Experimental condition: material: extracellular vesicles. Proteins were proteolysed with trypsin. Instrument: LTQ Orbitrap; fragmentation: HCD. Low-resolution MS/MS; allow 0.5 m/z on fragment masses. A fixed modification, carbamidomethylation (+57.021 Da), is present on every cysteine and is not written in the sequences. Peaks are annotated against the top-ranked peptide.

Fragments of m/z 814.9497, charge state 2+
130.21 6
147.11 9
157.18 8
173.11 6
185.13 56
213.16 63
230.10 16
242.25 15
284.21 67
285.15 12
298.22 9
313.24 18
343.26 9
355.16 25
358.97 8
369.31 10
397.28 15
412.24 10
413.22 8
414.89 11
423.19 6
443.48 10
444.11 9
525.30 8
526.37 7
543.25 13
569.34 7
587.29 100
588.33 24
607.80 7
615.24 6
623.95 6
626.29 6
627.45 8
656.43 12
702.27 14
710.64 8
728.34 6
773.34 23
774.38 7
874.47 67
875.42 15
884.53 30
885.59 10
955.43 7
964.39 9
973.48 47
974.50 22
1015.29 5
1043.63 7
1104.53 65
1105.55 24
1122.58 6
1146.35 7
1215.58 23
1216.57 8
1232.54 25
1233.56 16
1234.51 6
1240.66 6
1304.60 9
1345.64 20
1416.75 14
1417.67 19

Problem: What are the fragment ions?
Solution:
- y1 +K, 147.11
- y5, 587.29
- y6 +D, 702.27
- y7 +A, 773.34
- y8 +T, 874.47
- y9 +V, 973.48
- y10 +M, 1104.53
- y11 +Q, 1232.54
- y12 +L, 1345.64
- y13 +A, 1416.75
- b2 +VI, 213.16
- b3 +A, 284.21
- b4 +L, 397.28
- b5 +Q, 525.30
- b6 +M, 656.43
- y3-H2O, 343.26
- y5-H2O, 569.34
- y9-H2O, 955.43
- y11-NH3, 1215.58
- y11-H2O^2, 607.80
- b11-NH3, 1122.58
- a2, 185.13
- a4, 369.31
- a12, 1240.66
- y5 13C, 588.33
- y7 13C, 774.38
- y8 13C, 875.42
- y9 13C, 974.50
- y10 13C, 1105.55
- y11-NH3 13C, 1216.57
- y11 13C, 1233.56

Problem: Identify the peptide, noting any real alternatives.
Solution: VIALQMVTADPETIK, probability 0.99